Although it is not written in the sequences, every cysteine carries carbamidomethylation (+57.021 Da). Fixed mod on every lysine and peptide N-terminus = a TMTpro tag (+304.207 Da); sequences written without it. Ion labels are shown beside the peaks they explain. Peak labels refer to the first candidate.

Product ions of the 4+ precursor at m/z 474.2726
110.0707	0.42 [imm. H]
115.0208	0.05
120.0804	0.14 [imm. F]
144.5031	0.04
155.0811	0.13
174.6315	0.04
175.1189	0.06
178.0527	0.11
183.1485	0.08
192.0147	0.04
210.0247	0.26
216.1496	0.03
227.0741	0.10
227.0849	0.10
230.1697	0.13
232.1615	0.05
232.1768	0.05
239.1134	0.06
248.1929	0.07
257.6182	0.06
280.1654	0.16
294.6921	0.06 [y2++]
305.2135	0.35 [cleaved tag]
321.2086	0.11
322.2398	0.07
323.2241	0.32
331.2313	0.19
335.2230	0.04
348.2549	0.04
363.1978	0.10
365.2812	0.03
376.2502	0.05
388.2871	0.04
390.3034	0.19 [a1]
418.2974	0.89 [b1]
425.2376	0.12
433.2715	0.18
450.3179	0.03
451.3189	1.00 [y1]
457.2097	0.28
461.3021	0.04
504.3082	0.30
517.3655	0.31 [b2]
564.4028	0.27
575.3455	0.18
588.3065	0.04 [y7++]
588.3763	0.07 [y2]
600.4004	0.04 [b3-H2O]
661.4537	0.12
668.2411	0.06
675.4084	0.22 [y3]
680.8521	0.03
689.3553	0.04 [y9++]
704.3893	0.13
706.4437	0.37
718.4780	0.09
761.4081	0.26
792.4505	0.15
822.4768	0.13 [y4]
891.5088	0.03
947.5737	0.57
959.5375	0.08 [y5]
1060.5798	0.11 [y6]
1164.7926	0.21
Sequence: IVTTDTHFSHK - very high, 99%
Modified residues: only the fixed ones
Molecular formula: C73[13C]14H138N18[15N]4O24
Calculated monoisotopic mass: 1893.0605 Da
Mass error: +0.4 ppm
Residues the ladder does not order: none

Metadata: The peptides come from proteins digested with trypsin. Measurements were performed with Orbitrap Exploris 480 as the instrument. Peaks come from MaxQuant's processed lists, in which most multiply charged fragments are given as 1+.